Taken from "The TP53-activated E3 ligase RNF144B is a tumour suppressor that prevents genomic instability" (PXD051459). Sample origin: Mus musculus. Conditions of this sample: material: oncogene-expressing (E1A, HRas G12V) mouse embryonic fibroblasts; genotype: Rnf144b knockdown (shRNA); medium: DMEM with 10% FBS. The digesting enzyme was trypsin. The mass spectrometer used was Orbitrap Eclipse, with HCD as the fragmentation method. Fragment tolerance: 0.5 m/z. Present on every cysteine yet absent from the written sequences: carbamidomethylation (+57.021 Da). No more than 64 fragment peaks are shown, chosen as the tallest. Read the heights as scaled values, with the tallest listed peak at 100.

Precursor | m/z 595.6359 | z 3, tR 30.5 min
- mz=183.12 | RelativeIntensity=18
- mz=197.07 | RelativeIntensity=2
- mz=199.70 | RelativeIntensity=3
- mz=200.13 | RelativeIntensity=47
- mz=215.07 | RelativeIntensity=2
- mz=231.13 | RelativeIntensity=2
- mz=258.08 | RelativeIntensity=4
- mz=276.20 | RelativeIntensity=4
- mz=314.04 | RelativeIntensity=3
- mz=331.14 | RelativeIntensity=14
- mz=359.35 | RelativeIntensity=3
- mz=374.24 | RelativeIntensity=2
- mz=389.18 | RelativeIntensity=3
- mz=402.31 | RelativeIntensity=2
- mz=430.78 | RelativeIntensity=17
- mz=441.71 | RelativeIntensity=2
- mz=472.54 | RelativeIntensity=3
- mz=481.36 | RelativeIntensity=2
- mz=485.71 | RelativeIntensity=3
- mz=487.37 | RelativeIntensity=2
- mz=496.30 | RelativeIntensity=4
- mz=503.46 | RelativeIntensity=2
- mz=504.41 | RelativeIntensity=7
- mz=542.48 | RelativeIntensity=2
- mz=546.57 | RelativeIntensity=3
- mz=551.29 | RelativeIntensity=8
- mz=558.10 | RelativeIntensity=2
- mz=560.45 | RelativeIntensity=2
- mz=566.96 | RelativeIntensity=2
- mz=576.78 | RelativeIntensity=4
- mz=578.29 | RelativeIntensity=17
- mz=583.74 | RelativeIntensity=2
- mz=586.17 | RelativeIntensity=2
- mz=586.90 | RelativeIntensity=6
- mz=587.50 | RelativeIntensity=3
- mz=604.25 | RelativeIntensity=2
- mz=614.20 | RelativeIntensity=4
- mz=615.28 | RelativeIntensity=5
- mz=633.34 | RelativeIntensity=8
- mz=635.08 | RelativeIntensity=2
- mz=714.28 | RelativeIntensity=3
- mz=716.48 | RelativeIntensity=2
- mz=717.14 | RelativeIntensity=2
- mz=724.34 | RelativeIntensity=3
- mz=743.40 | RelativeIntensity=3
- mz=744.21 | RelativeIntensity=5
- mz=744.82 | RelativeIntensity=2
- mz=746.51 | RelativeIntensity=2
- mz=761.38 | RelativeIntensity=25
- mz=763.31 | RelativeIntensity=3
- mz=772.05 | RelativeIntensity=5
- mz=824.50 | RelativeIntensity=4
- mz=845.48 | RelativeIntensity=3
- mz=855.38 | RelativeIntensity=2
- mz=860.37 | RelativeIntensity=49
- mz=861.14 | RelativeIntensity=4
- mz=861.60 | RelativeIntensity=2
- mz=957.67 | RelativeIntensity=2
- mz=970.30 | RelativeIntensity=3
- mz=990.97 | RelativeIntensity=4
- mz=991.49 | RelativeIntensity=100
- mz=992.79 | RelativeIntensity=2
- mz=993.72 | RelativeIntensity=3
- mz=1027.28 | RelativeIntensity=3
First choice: KIDGAEPLTPQETEEK
Match probability: 0.99
Modified residues: none | Formula: C76H125N19O30 | Theoretical neutral mass: 1783.8840 Da | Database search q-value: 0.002 | Organism: Mus musculus | Observed mass: 1783.886 Da
Ion assignments: 860.37 (y_7); 430.78 (y_7²⁺); 824.50 (b_8); 614.20 (b_6); 276.20 (y_2); 763.31 (y_6); 481.36 (y_8²⁺)